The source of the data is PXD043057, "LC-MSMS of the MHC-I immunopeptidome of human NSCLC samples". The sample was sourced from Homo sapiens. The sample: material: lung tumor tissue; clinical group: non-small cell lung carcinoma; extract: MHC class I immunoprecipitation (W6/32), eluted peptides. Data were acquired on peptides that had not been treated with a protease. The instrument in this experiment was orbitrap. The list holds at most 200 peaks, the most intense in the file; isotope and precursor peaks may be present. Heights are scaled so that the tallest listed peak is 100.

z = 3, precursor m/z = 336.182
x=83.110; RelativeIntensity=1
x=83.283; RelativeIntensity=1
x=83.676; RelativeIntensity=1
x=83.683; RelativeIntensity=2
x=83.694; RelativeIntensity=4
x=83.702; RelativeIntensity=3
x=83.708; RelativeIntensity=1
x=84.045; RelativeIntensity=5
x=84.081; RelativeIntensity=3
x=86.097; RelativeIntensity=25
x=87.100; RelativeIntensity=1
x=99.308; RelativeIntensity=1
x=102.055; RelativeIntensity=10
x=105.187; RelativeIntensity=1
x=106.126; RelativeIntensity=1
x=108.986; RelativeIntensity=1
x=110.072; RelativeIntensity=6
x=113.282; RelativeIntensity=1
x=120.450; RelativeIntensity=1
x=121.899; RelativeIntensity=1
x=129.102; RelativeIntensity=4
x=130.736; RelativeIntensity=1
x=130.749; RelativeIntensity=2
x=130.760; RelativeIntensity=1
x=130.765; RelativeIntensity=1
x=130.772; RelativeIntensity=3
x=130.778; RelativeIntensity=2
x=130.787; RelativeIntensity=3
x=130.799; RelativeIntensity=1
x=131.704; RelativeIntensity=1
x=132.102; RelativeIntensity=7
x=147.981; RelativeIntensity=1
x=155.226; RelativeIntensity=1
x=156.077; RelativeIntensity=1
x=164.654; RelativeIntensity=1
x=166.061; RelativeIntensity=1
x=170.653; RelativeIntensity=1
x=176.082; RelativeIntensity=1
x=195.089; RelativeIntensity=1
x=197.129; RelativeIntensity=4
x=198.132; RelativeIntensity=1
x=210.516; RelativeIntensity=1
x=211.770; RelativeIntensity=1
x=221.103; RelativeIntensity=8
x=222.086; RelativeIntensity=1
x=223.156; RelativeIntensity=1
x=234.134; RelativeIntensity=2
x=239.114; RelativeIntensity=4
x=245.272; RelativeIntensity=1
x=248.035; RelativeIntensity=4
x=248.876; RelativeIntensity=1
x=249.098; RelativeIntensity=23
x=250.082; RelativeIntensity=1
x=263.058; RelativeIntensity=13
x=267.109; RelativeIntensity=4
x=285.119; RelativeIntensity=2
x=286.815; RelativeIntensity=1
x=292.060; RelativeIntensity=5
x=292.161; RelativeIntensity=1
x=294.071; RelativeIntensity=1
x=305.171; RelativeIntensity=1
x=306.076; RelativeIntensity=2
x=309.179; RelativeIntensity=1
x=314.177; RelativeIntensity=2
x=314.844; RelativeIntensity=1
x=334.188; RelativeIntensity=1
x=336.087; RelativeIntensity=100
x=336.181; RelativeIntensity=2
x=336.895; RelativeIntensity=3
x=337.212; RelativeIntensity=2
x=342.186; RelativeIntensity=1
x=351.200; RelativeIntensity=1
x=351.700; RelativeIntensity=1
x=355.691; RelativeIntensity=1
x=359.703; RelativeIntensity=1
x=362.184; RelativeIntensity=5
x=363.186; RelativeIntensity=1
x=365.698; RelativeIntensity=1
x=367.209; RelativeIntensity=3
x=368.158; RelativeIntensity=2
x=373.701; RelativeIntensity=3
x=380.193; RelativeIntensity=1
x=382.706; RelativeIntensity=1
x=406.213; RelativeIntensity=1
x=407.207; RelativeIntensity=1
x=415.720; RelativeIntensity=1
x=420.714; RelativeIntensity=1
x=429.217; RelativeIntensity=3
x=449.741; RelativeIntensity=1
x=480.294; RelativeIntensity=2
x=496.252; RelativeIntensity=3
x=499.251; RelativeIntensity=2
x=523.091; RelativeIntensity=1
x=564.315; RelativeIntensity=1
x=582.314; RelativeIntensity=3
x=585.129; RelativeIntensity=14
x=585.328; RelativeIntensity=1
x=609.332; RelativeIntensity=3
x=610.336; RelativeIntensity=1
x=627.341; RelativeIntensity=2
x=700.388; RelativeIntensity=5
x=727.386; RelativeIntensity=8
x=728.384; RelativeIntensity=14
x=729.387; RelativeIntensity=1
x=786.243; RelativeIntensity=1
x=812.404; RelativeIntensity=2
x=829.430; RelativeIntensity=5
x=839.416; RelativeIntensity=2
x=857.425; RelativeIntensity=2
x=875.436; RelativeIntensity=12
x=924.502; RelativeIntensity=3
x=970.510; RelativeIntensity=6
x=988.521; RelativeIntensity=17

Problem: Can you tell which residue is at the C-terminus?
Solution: L/I (leucine or isoleucine).

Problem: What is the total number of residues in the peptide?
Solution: 8 residues long.

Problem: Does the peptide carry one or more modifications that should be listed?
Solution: No modifications to list.

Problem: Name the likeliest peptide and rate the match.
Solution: EHIKTHEL [99%]

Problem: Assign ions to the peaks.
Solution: 132.102 = y1 +L, 499.251 = y4 +THE, 627.341 = y5 +K, 314.177 = y5 2+, 267.109 = b2 +EH, 380.193 = b3 +I, 609.332 = b5 +KT, 305.171 = b5 2+, 373.701 = b6 2+ +H, 875.436 = b7 +E, 249.098 = b2-H2O, 362.184 = b3-H2O, 728.384 = b6-H2O, 857.425 = b7-H2O, 429.217 = b7-H2O 2+, 102.055 = a1, 239.114 = a2, 336.181 = prec 3+, 367.209 = KTH internal, 368.158 = THE internal, 480.294 = HIKT internal, 496.252 = KTHE internal, 84.045 = imm(E-H2O), 84.081 = imm(K-NH3), 86.097 = imm(L/I), 110.072 = imm(H), 87.100 = imm(L/I) iso1, 363.186 = b3-H2O iso1, 610.336 = b5 iso1, 729.387 = b6-H2O iso1

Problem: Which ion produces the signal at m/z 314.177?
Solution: The peak at m/z 314.177 comes from y5 2+, that is, the last 5 residues (KTHEL), charge 2+.

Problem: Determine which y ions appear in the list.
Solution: y1, y4 and y5.